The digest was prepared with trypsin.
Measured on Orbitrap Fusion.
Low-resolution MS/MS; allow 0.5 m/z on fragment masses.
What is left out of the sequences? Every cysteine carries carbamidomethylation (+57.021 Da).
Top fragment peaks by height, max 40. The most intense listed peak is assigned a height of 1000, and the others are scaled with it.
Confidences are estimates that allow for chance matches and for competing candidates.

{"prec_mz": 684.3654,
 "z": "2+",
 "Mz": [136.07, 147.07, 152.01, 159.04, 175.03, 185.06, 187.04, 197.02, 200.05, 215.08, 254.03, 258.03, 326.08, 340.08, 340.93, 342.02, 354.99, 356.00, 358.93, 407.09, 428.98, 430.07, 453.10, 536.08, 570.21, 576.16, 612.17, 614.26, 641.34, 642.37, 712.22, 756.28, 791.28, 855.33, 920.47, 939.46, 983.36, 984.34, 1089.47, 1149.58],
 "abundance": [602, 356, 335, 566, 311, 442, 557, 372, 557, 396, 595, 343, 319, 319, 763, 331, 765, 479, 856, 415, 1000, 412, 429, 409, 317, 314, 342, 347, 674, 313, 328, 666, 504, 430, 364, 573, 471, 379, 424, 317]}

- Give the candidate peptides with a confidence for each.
  * LTGLGAVDSFM[Oxidation]LK (prob. 0.99)

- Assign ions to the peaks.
  147.07	y1
407.09	y3
641.34	y5
756.28	y6
855.33	y7
983.36	y9
215.08	b2
197.02	b2-H2O
254.03	b3-H2O
187.04	a2
642.37	y5 isotope

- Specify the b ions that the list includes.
  b2.